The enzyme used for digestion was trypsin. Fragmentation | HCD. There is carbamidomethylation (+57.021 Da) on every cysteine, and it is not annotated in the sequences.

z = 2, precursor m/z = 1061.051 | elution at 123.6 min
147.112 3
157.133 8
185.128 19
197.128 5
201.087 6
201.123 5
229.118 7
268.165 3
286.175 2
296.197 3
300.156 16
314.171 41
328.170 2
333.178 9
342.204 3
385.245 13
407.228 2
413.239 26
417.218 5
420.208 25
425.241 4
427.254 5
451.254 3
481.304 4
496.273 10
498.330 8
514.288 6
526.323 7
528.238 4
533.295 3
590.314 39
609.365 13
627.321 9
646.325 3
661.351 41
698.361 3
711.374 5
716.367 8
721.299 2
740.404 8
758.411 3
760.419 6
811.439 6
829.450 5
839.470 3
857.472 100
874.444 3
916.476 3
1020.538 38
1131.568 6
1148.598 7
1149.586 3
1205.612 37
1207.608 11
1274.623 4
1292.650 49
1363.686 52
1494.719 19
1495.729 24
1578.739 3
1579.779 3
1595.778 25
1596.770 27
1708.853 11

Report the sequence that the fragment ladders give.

The precursor is at m/z 1061.051, its charge is 2+, and its neutral mass is 2120.087 Da.

y ladder (C-terminus first), start = water + proton (19.018):
y1 147.112: +128.094 = K
y(n) 333.178: +186.066 = a gap consistent with W, or A + D, or E + G
y(n) 420.208: +87.030 = S
y(n) 533.295: +113.087 = L/I
y(n) 590.314: +57.019 = G
y(n) 661.351: +71.037 = A
y(n) 760.419: +99.068 = V
y(n) 857.472: +97.053 = P
y(n) 1020.538: +163.066 = Y
y(n) 1148.598: +128.060 = Q
y(n) 1205.612: +57.014 = G
y(n) 1292.650: +87.038 = S
y(n) 1363.686: +71.036 = A
y(n) 1494.719: +131.033 = M
y(n) 1595.778: +101.059 = T
y(n) 1708.853: +113.075 = L/I
What remains between the final y ion and the whole peptide (MH+)? 412.24 = a stretch of undetermined residues

Reading the b ions from the N-terminus, with a proton (1.007) as the start:
b2 185.128: +184.121 = a gap consistent with A + L/I
b3 314.171: +129.043 = E
b4 413.239: +99.068 = V
b5 526.323: +113.084 = L/I
b7 758.411: +232.088 = a gap consistent with M + T
b8 829.450: +71.039 = A
b9 916.476: +87.026 = S

Combined: {184.121}EVLTMASGQYPVAGLS{186.066}K. These steps give only the mass of each gap. Any L could be I.

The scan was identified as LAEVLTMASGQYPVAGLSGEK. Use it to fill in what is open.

Gap 184.121 -> LA (184.121)
Gap 186.066 -> GE (186.064)
Whole peptide: calculated 2120.082 Da, measured 2120.087.

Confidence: confident
Matched peaks:
857.472 → y9
1363.686 → y14
1292.650 → y13
314.171 → b3
661.351 → y7
590.314 → y6
1020.538 → y10
1205.612 → y12
1596.770 → y16 iso1
413.239 → b4
1595.778 → y16
420.208 → y4
1495.729 → y15 iso1
1494.719 → y15
185.128 → b2
300.156 → internal-AEV
609.365 → b6-H2O
385.245 → a4
1708.853 → y17
333.178 → y3
498.330 → a5
740.404 → b7-H2O
157.133 → a2
526.323 → b5
229.118 → internal-EV
1148.598 → y11
760.419 → y8
1131.568 → y11-NH3
811.439 → b8-H2O
201.087 → internal-AE
417.218 → internal-LTMA
201.123 → internal-LS
829.450 → b8
197.128 → internal-PV
1274.623 → y13-H2O
839.470 → y9-H2O
1578.739 → y16-NH3
533.295 → y5
758.411 → b7
147.112 → y1
342.204 → internal-EVL
916.476 → b9
268.165 → internal-PVA
286.175 → a3